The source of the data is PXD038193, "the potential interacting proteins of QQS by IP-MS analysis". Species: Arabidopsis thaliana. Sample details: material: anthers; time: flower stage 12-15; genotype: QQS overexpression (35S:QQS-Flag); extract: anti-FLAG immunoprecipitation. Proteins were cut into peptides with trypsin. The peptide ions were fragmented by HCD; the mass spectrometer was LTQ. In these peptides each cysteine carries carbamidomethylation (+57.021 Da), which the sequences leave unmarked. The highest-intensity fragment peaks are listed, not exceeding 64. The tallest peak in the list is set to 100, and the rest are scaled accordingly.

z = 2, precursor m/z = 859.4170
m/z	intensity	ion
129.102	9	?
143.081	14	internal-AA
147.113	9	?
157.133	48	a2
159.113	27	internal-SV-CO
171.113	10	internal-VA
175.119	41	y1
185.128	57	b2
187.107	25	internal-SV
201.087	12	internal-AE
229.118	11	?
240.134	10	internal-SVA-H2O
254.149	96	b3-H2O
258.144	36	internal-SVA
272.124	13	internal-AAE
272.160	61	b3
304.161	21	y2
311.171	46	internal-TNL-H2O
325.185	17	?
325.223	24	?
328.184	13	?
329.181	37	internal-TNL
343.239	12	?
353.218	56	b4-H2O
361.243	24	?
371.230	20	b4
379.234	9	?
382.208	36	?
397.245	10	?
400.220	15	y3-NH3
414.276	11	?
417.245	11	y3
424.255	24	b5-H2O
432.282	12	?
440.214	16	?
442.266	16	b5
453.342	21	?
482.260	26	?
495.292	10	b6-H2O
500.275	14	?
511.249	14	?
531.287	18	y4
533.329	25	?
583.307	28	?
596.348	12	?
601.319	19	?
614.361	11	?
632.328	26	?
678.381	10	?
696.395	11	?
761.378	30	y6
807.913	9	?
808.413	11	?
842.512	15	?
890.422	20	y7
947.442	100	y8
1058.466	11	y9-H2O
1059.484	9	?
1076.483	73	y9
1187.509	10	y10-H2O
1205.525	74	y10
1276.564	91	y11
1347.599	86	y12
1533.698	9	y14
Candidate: ALSVAAEEGEETNLER, 0.99
Mods: none
Molecular formula: C70H116N20O30
Theoretical neutral mass: 1716.8166 Da
Error: +1.6 ppm
Explained intensity: 72%
Neutral mass: 1716.819 Da